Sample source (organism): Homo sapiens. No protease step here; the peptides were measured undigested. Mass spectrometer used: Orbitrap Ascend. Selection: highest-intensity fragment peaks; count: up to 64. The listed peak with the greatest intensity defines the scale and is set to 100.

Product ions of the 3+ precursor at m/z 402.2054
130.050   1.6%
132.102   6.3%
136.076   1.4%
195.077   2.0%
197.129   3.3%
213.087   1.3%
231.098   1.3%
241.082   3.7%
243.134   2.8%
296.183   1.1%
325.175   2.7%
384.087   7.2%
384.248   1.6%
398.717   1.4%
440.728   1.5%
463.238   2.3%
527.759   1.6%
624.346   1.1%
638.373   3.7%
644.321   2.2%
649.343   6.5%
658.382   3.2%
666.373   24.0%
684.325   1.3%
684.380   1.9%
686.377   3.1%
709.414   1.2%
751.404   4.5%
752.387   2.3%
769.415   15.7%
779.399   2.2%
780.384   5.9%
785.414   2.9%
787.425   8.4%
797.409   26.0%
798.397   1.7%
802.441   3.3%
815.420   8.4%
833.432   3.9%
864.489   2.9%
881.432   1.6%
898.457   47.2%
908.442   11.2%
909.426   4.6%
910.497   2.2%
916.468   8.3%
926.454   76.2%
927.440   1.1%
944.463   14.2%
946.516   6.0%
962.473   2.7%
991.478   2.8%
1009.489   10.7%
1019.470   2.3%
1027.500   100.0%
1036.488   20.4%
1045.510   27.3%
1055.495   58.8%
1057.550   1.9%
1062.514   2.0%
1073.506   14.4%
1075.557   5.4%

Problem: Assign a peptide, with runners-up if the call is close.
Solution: EELRRMEEL, secure

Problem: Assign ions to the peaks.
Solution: 132.102 is y1 | 231.098 is a2 | 241.082 is b2-H2O | 243.134 is y2-H2O | 666.373 is b5-H2O | 684.380 is b5 | 787.425 is a6 | 797.409 is b6-H2O | 798.397 is b6-NH3 | 815.420 is b6 | 833.432 is y6 | 916.468 is a7 | 926.454 is b7-H2O | 927.440 is b7-NH3 | 944.463 is b7 | 946.516 is y7 | 1045.510 is a8 | 1055.495 is b8-H2O | 1057.550 is y8-H2O | 1073.506 is b8 | 1075.557 is y8

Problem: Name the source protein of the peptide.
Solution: Non-POU domain-containing octamer-binding protein (NONO, Q15233), residues 321 to 329; number of other genes with the same peptide: 1.

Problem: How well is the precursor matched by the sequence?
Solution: m/z (calc) = 402.2045; error = +2.2 ppm.

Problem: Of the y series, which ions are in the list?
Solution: y1, y6, y7 and y8.